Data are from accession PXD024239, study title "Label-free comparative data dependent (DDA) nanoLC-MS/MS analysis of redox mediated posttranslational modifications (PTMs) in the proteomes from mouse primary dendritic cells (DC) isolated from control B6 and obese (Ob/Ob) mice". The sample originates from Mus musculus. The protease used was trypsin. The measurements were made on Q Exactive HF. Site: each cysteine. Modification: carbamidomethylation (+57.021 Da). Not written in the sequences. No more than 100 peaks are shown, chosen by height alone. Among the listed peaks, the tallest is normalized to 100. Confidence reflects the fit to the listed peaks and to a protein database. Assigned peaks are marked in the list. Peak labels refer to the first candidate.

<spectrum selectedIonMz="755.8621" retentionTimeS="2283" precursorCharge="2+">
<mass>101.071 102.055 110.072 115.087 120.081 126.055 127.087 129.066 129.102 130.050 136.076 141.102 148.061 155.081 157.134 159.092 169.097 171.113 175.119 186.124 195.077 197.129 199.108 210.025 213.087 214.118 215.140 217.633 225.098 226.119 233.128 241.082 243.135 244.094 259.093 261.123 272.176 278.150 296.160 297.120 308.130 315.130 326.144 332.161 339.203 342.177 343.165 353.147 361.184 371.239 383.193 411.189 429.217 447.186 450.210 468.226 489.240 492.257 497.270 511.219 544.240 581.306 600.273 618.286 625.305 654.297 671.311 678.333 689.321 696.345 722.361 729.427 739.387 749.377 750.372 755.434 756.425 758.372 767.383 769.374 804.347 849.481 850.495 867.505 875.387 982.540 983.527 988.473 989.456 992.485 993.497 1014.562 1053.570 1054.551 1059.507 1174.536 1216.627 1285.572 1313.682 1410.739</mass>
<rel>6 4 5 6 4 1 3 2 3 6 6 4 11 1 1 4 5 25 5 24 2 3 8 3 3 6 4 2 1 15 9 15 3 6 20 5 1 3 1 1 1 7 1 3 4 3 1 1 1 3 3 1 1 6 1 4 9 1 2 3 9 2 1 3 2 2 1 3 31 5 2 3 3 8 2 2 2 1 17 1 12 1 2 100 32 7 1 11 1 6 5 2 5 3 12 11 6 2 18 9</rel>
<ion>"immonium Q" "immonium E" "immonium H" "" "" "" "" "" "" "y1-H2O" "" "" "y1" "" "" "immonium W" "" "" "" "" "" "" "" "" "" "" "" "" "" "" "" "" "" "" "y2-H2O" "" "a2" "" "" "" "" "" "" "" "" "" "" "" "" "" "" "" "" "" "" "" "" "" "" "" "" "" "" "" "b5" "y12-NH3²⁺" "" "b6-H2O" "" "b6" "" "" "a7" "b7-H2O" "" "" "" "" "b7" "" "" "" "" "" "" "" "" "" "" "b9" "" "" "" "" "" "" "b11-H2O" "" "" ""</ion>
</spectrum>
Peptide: WLSHTAAPQIEEE 98%
Mods: none | Chemical formula: C67H99N17O23 | Precursor mass error: -0.2 ppm | Share of listed intensity explained: 17% | Species: Mus musculus | Precursor neutral mass: 1509.710 Da | Peptide ends: one end was not made by the enzyme | Residues the ladder does not order: W1-T5, P8-Q9, I10-E12